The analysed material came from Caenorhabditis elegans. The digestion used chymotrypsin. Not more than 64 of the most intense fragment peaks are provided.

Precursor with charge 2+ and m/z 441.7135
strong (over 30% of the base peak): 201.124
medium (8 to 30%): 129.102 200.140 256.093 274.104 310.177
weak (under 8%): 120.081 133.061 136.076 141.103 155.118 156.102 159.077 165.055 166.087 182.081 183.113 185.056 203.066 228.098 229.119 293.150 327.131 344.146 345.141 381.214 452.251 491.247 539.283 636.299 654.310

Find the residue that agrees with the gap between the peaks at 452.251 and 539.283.
The spacing of 87.032 matches serine (S), whose residue mass is 87.032.

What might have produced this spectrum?
DIDSAAKY, firm

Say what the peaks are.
{"136.076": "immonium Y", "159.077": "internal-SA", "182.081": "y1", "185.056": "internal-DS-H2O", "200.140": "internal-AK", "201.124": "a2", "203.066": "internal-DS", "229.119": "b2", "256.093": "internal-DSA-H2O", "274.104": "internal-DSA", "293.150": "y2-NH3", "310.177": "y2", "344.146": "b3", "345.141": "internal-DSAA", "381.214": "y3", "452.251": "y4", "539.283": "y5", "636.299": "y6-H2O", "654.310": "y6"}

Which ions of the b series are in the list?
b2 and b3.

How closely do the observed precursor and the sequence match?
Error -0.7 ppm vs. calculated m/z 441.7138.